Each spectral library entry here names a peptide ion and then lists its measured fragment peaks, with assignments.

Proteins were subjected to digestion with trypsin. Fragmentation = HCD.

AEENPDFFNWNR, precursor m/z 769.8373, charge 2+
110.072,206
116.071,196
120.081,492 (imm(F))
129.066,85
129.103,432
130.087,134
136.076,359
141.067,97
141.103,108
147.114,312
155.082,153
169.099,110
171.114,119
173.093,494 (a2)
175.120,399 (y1)
183.150,261
185.166,142
197.130,88
201.088,646 (b2)
201.125,93
211.144,172
213.088,200
213.161,142
216.100,102
226.084,197
226.119,104
226.452,78
227.104,191
231.099,100
237.125,337
241.082,186
244.094,266
244.166,373
245.076,225
259.093,146
289.163,91 (y2)
316.114,186
330.131,140 (b3)
342.148,115
368.231,81
413.190,108
435.272,81
471.271,95
475.245,88 (y3)
548.258,190 (y8(2+))
589.286,257 (y4)
638.838,172
731.392,95
736.355,375 (y5)
844.468,194
883.426,545 (y6)
915.516,156
941.540,414
945.489,102
998.441,252
1016.529,159
1062.578,187
1078.495,89
1095.506,1000 (y8)
1097.492,170
1106.501,123
1151.667,135
1209.552,158 (y9)
1338.601,84 (y10)
Confidence in the match: 99%

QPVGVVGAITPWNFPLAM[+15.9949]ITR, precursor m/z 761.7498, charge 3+
110.072,930
120.081,1000 (imm(F))
125.071,113
129.103,307
130.066,135
130.086,97
136.077,295
147.113,209
159.092,306 (imm(W))
169.133,105
171.113,100
175.120,466 (y1)
183.150,162
187.144,101
197.128,110
201.124,184
211.146,143
215.140,154
229.118,104
233.164,93
234.124,101
256.144,285
262.118,168
284.140,316
365.183,130 (b4-NH3)
398.184,361 (internal PWN)
409.237,147 (y7(2+))
436.260,170
464.252,255 (b5-NH3)
498.757,105
563.315,104 (b6-NH3)
580.341,91 (b6)
607.313,113 (y5)
620.337,102 (b7-NH3)
649.314,105
690.372,192
703.364,187
703.862,240
708.408,167 (b8)
720.403,92 (y6)
728.351,114
753.468,530 (y7-CH4SO)
763.382,358
793.390,146
804.443,98
810.390,92
817.464,601 (y7)
819.449,111
821.477,107 (b9)
835.402,119
900.533,143 (y8-CH4SO)
904.531,150 (b10-H2O)
912.453,146
922.550,132 (b10)
946.462,103
964.530,161 (y8)
1014.589,200
1015.556,109
1023.442,117
1045.546,155
1055.510,116
1078.575,146 (y9)
1079.558,90
1297.705,124 (y11-CH4SO)
Confidence in the match: 99%

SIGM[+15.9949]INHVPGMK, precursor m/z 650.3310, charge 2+
110.072,142 (imm(H))
128.108,39
129.103,199 (y1-H2O)
130.087,136 (y1-NH3)
136.076,40
147.114,233 (y1)
155.082,85 (internal PG)
159.113,35
173.129,1000 (a2)
175.120,65
187.109,30
188.038,39
201.124,149 (b2)
205.066,100 (internal GM[+15.9949])
223.157,55
226.458,38
248.162,35
251.152,58
252.110,46 (internal NH)
258.147,139 (b3)
278.154,81 (y2)
286.124,55 (internal PGM)
335.177,89 (y3)
351.177,87 (internal NHV)
365.196,37 (internal INH)
405.179,83 (b4)
414.219,48 (y4-H2O)
432.230,866 (y4)
434.228,70
448.245,39 (y8(2+))
464.262,51 (internal INHV)
489.764,27
505.255,48
509.762,28
518.273,166 (b5)
531.298,106 (y5)
541.258,38
550.275,118 (y10(2+))
569.250,82
576.327,47
604.323,140
618.331,89 (precursor-CH4SO(2+))
640.328,75
643.840,54
648.336,48
652.352,313
668.327,208
705.372,52 (b7-CH4SO)
741.383,36
765.390,31
769.367,104 (b7)
772.369,40
776.442,32
782.401,134 (y7)
804.437,72 (b8-CH4SO)
823.413,28
840.443,51 (a8)
868.435,77 (b8)
895.476,78 (y8)
896.491,30
1035.540,134 (y10-CH4SO)
1037.518,27
1052.543,27
1099.542,106 (y10)
Confidence in the match: 99%